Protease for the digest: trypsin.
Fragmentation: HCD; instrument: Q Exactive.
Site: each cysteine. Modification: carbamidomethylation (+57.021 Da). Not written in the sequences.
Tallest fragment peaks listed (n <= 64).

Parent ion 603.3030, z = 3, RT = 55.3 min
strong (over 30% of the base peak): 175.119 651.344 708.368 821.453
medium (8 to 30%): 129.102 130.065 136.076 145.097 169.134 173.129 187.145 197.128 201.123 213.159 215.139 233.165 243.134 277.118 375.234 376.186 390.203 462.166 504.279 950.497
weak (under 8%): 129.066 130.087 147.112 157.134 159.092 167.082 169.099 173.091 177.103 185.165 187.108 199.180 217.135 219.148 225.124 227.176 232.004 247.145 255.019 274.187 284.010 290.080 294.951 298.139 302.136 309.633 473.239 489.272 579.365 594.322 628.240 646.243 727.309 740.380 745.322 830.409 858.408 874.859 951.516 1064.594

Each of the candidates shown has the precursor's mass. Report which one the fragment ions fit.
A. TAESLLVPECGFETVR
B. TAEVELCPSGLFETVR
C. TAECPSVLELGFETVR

The answer is C. Totals of matched b and y ions: 8 for A, 8 for B and 14 for C.

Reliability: near certain, 99%
Fragment assignments: 708.368 (y6), 821.453 (y7), 175.119 (y1), 651.344 (y5), 504.279 (y4), 277.118 (int(FE)), 950.497 (y8), 243.134 (int(LE)), 215.139 (int(LE-CO)), 213.159 (int(VL)), 173.129 (int(TV-CO)), 201.123 (int(TV)), 145.097 (a2), 375.234 (y3), 462.166 (b4), 173.091 (b2), 187.108 (int(SV)), 290.080 (int(EC)), 727.309 (b7-H2O), 302.136 (b3), 745.322 (b7), 225.124 (int(LE-H2O)), 858.408 (b8), 646.243 (b6), 830.409 (a8), 628.240 (b6-H2O), 185.165 (int(VL-CO)), 274.187 (y2)